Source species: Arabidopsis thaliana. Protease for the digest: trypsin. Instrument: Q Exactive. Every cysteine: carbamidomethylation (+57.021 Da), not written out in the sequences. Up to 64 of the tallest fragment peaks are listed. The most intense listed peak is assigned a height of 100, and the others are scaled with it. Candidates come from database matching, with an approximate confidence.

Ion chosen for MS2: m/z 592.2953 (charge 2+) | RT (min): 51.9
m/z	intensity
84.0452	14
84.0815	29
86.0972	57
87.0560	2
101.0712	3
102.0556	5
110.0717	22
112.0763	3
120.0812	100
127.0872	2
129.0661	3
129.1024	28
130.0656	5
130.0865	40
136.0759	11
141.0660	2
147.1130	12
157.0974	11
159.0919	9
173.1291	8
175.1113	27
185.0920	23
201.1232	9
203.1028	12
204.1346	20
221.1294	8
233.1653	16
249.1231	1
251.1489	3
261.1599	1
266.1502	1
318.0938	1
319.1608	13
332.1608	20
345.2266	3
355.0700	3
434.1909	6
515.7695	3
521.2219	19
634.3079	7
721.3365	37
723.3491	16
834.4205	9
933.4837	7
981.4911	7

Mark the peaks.
m/z 84.0815: imm K-NH3
m/z 86.0972: imm L/I
m/z 120.0812: imm F
m/z 129.1024: y_1-H2O
m/z 130.0865: y_1-NH3
m/z 147.1130: y_1
m/z 173.1291: IS-CO internal
m/z 185.0920: b_2-H2O
m/z 201.1232: IS internal
m/z 203.1028: b_2
m/z 204.1346: y_2
m/z 221.1294: TF-CO internal
m/z 233.1653: FI-CO internal
m/z 249.1231: TF internal
m/z 261.1599: FI internal
m/z 318.0938: SDD internal
m/z 319.1608: y_3
m/z 332.1608: b_3-H2O
m/z 434.1909: y_4
m/z 521.2219: y_5
m/z 634.3079: y_6
m/z 721.3365: y_7
m/z 834.4205: y_8
m/z 981.4911: y_9

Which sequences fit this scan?
TTFISLSDDGK
Conf.: high

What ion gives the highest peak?
m/z 120.0812 corresponds to imm F, i.e. the immonium ion of phenylalanine.

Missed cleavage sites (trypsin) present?
Count: 0.

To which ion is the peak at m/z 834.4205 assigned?
Ion y_8 is the peak at m/z 834.4205: the last 8 residues (ISLSDDGK), charge 1+.

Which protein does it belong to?
Transducin family protein / WD-40 repeat family protein (At3g33530, F4JCM7), residues 392 to 402 (not unique: other genes encoding it, 4).